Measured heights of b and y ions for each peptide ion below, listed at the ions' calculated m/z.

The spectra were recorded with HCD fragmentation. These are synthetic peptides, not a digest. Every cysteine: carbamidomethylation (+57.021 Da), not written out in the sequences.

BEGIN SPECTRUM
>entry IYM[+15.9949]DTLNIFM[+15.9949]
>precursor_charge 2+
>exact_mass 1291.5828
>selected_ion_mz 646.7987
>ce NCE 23
Peak	MZ	rel. int.	annotation
1	166.053	0.85	y1
2	313.122	1.00	y2
3	426.206	0.14	y3
4	539.217	0.08	b4
5	540.249	0.14	y4
6	640.265	0.12	b5
7	653.333	0.07	y5
8	753.349	0.10	b6
9	867.392	0.27	b7
10	980.476	0.68	b8
11	1127.544	0.27	b9
END SPECTRUM

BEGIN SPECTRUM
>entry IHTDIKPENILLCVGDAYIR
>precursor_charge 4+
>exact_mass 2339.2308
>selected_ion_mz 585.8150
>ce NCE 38
Peak	MZ	rel. int.	annotation
1	175.119	0.46	y1
2	251.150	0.63	b2
3	288.203	0.20	y2
4	352.198	0.09	b3
5	451.266	0.24	y3
6	467.225	0.14	b4
7	522.303	0.79	y4
8	524.775	0.21	b9 2+
9	580.309	0.20	b5
10	581.317	0.38	b10 2+
11	637.330	0.34	y5
12	637.859	0.23	b11 2+
13	694.352	1.00	y6
14	708.404	0.19	b6
15	793.420	0.54	y7
16	953.451	0.09	y8
17	1048.542	0.08	b9
END SPECTRUM

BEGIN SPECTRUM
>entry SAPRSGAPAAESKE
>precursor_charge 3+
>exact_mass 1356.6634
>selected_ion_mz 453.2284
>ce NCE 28
Peak	MZ	rel. int.	annotation
1	148.060	0.04	y1
2	159.076	0.23	b2
3	206.619	0.01	b4 2+
4	246.619	0.01	y4 2+
5	276.155	0.07	y2
6	278.646	0.01	b6 2+
7	282.137	0.04	y5 2+
8	314.164	0.04	b7 2+
9	317.656	0.01	y6 2+
10	362.690	0.18	b8 2+
11	363.187	0.27	y3
12	366.182	0.86	y7 2+
13	398.209	0.08	b9 2+
14	401.701	0.01	y8 2+
15	412.230	0.01	b4
16	433.728	0.02	b10 2+
17	492.230	0.12	y4
18	498.249	0.01	b11 2+
19	499.262	0.01	b5
20	551.778	0.01	y11 2+
21	556.284	0.04	b6
22	563.267	0.31	y5
23	600.304	1.00	y12 2+
24	627.321	0.69	b7
25	634.304	0.21	y6
26	635.823	0.02	y13 2+
27	724.374	0.01	b8
28	731.357	0.09	y7
29	795.411	0.06	b9
30	866.448	0.01	b10
31	946.448	0.01	y10
32	995.490	0.01	b11
33	1082.522	0.01	b12
END SPECTRUM

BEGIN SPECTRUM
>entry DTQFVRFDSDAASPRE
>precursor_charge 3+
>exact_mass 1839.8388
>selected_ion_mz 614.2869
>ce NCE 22
Peak	MZ	rel. int.	annotation
1	148.060	0.04	y1
2	217.082	0.24	b2
3	244.627	0.03	y4 2+
4	280.145	0.02	y5 2+
5	315.664	0.04	y6 2+
6	345.140	0.18	b3
7	373.177	0.03	y7 2+
8	374.193	0.04	b6 2+
9	401.214	0.20	y3
10	416.693	0.03	y8 2+
11	447.727	0.01	b7 2+
12	474.207	0.02	y9 2+
13	488.246	0.49	y4
14	492.209	0.15	b4
15	505.241	0.08	b8 2+
16	547.741	0.02	y10 2+
17	548.757	0.06	b9 2+
18	559.283	0.58	y5
19	591.277	0.08	b5
20	606.270	0.24	b10 2+
21	625.792	0.36	y11 2+
22	630.321	0.25	y6
23	641.789	0.24	b11 2+
24	675.326	0.55	y12 2+
25	677.307	0.09	b12 2+
26	720.823	0.03	b13 2+
27	745.348	0.12	y7
28	747.378	0.05	b6
29	748.860	1.00	y13 2+
30	812.889	0.57	y14 2+
31	832.380	0.12	y8
32	863.413	0.01	y15 2+
33	894.447	0.02	b7
34	947.406	0.02	y9
35	1009.474	0.05	b8
36	1094.475	0.02	y10
37	1096.506	0.03	b9
38	1211.533	0.05	b10
39	1282.570	0.02	b11
END SPECTRUM

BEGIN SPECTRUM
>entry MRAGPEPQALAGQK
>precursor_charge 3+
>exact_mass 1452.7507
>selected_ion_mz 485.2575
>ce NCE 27
Peak	MZ	rel. int.	annotation
1	147.113	0.05	y1
2	202.119	0.01	y4 2+
3	208.607	0.01	b4 2+
4	257.134	0.13	b5 2+
5	258.661	0.02	y5 2+
6	275.171	0.01	y2
7	288.149	0.04	b2
8	294.179	0.01	y6 2+
9	321.655	0.13	b6 2+
10	332.193	0.11	y3
11	358.208	0.01	y7 2+
12	359.186	0.01	b3
13	370.181	0.11	b7 2+
14	403.230	0.25	y4
15	406.735	0.89	y8 2+
16	416.207	0.21	b4
17	434.211	0.11	b8 2+
18	469.729	0.12	b9 2+
19	513.260	0.04	b5
20	516.314	0.25	y5
21	519.783	0.01	y10 2+
22	526.271	0.02	b10 2+
23	561.790	0.01	b11 2+
24	587.351	0.52	y6
25	642.303	1.00	b6
26	661.862	0.01	y13 2+
27	715.410	0.12	y7
28	739.356	0.02	b7
29	812.462	0.21	y8
30	867.414	0.03	b8
31	938.451	0.03	b9
END SPECTRUM